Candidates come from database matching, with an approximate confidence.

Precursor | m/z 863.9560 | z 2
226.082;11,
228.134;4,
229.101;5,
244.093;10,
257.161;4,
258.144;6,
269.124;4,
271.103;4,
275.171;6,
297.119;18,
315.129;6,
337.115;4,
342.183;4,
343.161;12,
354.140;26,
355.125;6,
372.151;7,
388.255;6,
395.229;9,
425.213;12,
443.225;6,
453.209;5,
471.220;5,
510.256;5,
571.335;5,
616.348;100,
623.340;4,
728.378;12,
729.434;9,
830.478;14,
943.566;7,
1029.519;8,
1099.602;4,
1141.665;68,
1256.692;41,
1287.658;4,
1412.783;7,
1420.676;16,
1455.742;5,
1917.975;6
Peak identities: 275.171 y2 | 388.255 y3 | 616.348 y5 | 729.434 y6 | 830.478 y7 | 943.566 y8 | 1141.665 y10 | 571.335 y10 2+ | 1256.692 y11 | 1412.783 y13 | 244.093 b2 | 315.129 b3 | 372.151 b4 | 471.220 b5 | 257.161 y2-H2O | 258.144 y2-NH3 | 226.082 b2-H2O | 297.119 b3-H2O | 354.140 b4-H2O | 355.125 b4-NH3 | 453.209 b5-H2O | 443.225 a5 | 228.134 int(AGV) | 229.101 int(PM) | 342.183 int(IPM) | 343.161 int(AGVD)
Best hit: ENAGVDPTLTIPMIQK
Estimated confidence: 0.99
Other candidates: none found
PTMs: none
Elemental formula: C75H127N19O25S
Mass error: +0.2 ppm
Intensity explained: 81%
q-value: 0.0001
Source protein: G-patch domain and KOW motifs-containing protein (Gpkow, Q56A08)
Neutral mass: 1725.897 Da
Residues whose order the peaks leave open: E1-N2, P7-T8, P12-M13, Q15-K16

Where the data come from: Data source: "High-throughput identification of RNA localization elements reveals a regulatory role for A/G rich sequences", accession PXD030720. Derived from Mus musculus. Sample details: material: RNA pull-down eluate from differentiated neuronal cell lysate; extract: desthiobiotinylated RNA affinity purification. Proteolysis: trypsin. Note that the instrument was Q Exactive HF. Multiply charged fragments may be listed at their singly charged m/z, since the data were charge-deconvoluted.